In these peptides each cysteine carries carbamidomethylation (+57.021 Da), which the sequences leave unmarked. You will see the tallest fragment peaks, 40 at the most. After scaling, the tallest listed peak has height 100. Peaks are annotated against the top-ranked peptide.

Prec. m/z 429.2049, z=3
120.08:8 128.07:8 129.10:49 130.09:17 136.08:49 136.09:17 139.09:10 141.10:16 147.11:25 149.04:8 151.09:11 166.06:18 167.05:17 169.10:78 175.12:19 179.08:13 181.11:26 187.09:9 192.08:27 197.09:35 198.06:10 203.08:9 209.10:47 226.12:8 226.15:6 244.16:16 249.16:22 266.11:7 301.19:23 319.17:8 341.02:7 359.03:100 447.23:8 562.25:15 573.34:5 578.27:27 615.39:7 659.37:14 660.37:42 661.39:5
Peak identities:
120.08 → imm F
129.10 → y1-H2O
130.09 → y1-NH3
136.08 → imm Y
147.11 → y1
181.11 → a2
209.10 → b2
Matches:
#1 AHPAYHNFSNK [low, 60%]
Measured neutral mass: 1284.593 Da

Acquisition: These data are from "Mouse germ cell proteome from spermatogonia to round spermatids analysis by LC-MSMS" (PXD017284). The biological material was derived from Mus musculus. Experimental condition: material: male germ cells; fraction: fraction 3. The digesting enzyme was trypsin. Tandem mass spectra were obtained on Q Exactive HF by means of HCD fragmentation.